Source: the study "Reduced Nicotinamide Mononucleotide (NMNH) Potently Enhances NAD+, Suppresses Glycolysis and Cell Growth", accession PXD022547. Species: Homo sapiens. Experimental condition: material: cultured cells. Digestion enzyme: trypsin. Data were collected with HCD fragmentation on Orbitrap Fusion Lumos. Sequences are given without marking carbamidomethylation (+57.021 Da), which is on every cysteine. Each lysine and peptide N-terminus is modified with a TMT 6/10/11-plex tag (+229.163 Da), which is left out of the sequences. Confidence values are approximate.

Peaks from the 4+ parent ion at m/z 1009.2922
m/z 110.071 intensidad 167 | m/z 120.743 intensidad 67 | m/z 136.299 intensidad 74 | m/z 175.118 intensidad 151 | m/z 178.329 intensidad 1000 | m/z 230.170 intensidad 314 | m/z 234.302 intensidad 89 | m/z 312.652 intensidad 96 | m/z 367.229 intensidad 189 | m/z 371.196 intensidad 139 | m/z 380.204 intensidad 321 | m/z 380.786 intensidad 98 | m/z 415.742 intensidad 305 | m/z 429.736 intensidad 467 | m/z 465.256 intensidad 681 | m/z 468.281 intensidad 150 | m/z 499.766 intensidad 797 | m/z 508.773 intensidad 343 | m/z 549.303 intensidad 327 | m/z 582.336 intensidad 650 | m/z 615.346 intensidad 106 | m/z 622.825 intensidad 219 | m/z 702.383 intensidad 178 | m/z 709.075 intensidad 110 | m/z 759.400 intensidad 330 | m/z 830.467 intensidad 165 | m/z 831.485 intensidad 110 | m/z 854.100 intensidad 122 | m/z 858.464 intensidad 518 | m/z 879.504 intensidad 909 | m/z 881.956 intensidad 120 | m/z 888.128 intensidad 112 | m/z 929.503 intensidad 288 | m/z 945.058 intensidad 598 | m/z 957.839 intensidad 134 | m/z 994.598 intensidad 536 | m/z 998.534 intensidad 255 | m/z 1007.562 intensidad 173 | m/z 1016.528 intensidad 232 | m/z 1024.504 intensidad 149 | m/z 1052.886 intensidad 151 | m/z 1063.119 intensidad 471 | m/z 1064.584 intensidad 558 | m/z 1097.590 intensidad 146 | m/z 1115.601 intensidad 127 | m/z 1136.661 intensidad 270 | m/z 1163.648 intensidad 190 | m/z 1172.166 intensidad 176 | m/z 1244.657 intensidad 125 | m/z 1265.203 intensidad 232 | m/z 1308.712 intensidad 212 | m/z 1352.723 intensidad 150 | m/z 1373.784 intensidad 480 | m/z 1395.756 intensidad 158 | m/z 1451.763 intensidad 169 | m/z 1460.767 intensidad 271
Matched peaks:
m/z 879.504: y9
m/z 499.766: b8-H2O^2+
m/z 465.256: b7^2+
m/z 582.336: y6
m/z 945.058: y17^2+
m/z 1064.584: y11
m/z 994.598: y18^2+
m/z 858.464: b6
m/z 1373.784: y14
m/z 1063.119: y19^2+
m/z 429.736: b6^2+
m/z 508.773: b8^2+
m/z 759.400: b5
m/z 549.303: b9-H2O^2+
m/z 380.204: b5^2+
m/z 230.170: cleaved tag
m/z 929.503: b7
m/z 1136.661: y20^2+
m/z 998.534: b8-H2O
m/z 1265.203: y23^2+
m/z 1016.528: b8
m/z 622.825: b10^2+
m/z 1308.712: y24^2+
m/z 1163.648: y12
m/z 367.229: b1
m/z 702.383: b4
m/z 1172.166: y21^2+
m/z 1007.562: y10
m/z 1451.763: y27-NH3^2+
m/z 110.071: H immonium
m/z 830.467: a6
m/z 1395.756: y26^2+
m/z 175.118: y1
m/z 468.281: b2
m/z 1097.590: b9-H2O
m/z 371.196: b5-H2O^2+
m/z 957.839: b24^3+
m/z 1115.601: b9
m/z 1244.657: b10
m/z 854.100: b21^3+
m/z 709.075: y19^3+
m/z 615.346: b3
Ranking: {"HTFSGVASVESSSGEAFHVGKTPIVGQPSIPGGPVR": "confident"}
PTMs: only the fixed ones
Calculated mass: 4033.1427 Da
Precursor mass error: -0.7 ppm
Explained intensity: 82%
Bond coverage: 25 of 35
Source protein: Alpha-2-HS-glycoprotein (AHSG, P12763)
Taxon: Bos taurus
Neutral mass: 4033.140 Da